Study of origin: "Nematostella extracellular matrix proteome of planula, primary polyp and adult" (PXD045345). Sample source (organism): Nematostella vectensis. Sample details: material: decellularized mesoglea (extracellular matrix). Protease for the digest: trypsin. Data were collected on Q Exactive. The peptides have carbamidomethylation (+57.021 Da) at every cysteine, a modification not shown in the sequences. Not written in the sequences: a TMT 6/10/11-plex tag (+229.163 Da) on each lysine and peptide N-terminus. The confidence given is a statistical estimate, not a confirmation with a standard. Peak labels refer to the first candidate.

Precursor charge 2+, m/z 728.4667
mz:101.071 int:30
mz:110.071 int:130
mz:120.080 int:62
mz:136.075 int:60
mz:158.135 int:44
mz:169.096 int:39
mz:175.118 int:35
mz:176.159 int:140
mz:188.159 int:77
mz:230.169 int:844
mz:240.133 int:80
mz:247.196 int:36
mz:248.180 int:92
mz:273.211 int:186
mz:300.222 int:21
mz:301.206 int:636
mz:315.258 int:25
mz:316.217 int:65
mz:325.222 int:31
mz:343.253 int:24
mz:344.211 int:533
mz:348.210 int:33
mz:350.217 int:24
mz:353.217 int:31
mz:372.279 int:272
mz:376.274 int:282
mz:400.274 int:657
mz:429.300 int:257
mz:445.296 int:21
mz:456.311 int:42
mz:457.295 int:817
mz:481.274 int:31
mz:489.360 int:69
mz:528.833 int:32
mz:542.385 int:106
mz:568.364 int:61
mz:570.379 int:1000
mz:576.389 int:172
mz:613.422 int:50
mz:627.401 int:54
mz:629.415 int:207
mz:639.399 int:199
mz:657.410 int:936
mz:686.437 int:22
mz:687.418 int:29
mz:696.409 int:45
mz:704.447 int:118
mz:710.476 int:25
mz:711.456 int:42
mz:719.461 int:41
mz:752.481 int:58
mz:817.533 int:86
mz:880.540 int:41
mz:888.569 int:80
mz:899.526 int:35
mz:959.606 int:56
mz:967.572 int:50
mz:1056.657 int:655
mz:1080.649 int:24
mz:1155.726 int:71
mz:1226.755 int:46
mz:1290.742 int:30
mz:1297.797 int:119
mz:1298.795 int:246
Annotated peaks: 101.07 Q immonium, 230.17 whole tag, 240.13 int(PAA), 273.21 a1, 301.21 b1, 353.22 int(PAAL), 372.28 a2, 376.27 y1, 400.27 b2, 481.27 int(PAALQ), 489.36 y2, 528.83 y8++, 568.36 b4, 576.39 y3, 639.40 b5, 686.44 y4-H2O, 687.42 y4-NH3, 704.45 y4, 719.46 precursor-H2O++, 752.48 b6, 817.53 y5, 880.54 b7, 888.57 y6, 959.61 y7, 967.57 b8, 1056.66 y8, 1080.65 b9, 1155.73 y9
Candidate peptides:
1. AVPAALQSLK (prob. 99%)
Formula: C61[13C]8H120N14[15N]2O17 | Theoretical neutral mass: 1454.9226 Da | Matched intensity: 47% | Bond coverage: 9 of 9 | Protein: MYND-type domain-containing protein (NEMVEDRAFT_v1g184605, A7S1R4) | Location: 107-116